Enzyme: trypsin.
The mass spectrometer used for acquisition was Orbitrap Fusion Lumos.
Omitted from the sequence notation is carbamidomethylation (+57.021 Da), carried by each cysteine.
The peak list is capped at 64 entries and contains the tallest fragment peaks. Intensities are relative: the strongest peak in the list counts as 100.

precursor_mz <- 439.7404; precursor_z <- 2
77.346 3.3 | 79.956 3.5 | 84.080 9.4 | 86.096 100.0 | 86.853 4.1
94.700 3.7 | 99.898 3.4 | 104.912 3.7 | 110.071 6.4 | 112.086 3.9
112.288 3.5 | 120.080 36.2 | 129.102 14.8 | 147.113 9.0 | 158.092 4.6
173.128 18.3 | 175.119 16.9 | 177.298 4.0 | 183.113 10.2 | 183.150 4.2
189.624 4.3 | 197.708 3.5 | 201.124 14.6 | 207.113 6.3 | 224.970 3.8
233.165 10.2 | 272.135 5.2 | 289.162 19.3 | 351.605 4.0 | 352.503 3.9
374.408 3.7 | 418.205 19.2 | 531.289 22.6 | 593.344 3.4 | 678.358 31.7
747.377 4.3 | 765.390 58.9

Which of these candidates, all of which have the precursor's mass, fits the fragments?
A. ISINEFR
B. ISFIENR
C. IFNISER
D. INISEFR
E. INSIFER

(B)
A count of matched b and y ions gives 4 for A, 7 for B, 2 for C, 2 for D and 2 for E.

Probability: 0.99
Identified fragments: 86.096 is Imm-L/I, 112.086 is Imm-R-NH3, 120.080 is Imm-F, 158.092 is y1-NH3, 173.128 is a2, 175.119 is y1, 183.113 is b2-H2O, 201.124 is b2, 272.135 is y2-NH3, 289.162 is y2, 418.205 is y3, 531.289 is y4, 678.358 is y5, 747.377 is y6-H2O, 765.390 is y6